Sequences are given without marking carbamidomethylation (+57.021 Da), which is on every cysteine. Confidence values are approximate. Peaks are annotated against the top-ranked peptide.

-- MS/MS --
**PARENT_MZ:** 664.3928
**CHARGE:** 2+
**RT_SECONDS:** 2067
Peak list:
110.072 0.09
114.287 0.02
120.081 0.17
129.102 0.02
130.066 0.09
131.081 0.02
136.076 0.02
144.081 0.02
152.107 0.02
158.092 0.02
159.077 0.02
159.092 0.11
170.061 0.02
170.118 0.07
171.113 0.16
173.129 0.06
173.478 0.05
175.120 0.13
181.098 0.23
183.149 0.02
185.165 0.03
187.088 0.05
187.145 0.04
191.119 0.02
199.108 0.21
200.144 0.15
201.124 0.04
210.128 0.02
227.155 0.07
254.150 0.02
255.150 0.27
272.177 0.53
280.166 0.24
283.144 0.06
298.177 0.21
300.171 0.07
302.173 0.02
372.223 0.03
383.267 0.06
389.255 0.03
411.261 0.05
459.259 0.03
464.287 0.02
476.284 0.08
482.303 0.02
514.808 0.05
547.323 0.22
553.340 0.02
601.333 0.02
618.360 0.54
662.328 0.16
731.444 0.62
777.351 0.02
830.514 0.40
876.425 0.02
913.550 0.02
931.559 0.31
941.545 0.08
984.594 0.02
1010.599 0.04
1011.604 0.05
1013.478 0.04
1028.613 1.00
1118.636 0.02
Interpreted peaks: 131.081: AS-CO internal; 158.092: y1-NH3; 159.077: AS internal; 159.092: immonium W; 171.113: PT-CO internal; 173.129: TV-CO internal; 175.120: y1; 181.098: PT-H2O internal; 199.108: PT internal; 201.124: TV internal; 272.177: a2; 280.166: PTV-H2O internal; 298.177: PTV internal; 300.171: b2; 302.173: SK(hib) internal; 372.223: y2-NH3; 389.255: y2; 411.261: LPTV internal; 459.259: y3-NH3; 476.284: y3; 514.808: y9²⁺; 547.323: y4; 553.340: PTVIAA internal; 601.333: y5-NH3; 618.360: y5; 731.444: y6; 830.514: y7; 913.550: y8-H2O; 931.559: y8; 1010.599: y9-H2O; 1011.604: y9-H2O isotope; 1028.613: y9
Leading candidate: WLPTVIAASK(hib)R (90%)
Calculated monoisotopic mass: 1326.7660 Da | Precursor error: +3.8 ppm | Bond coverage: 9 of 10 | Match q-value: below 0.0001 | Protein match: Ubiquitin-like modifier-activating enzyme ATG7 (Atg7, Q9D906) | Residues: 478-488 | Organism: Mus musculus | Order not fixed by the main ion series: W1-L2

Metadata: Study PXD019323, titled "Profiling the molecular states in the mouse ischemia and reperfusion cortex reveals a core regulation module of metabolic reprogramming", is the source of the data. The sample analysed here came from Mus musculus. Protein cleavage by trypsin. Fragment spectra were generated by HCD and measured on Q Exactive Plus.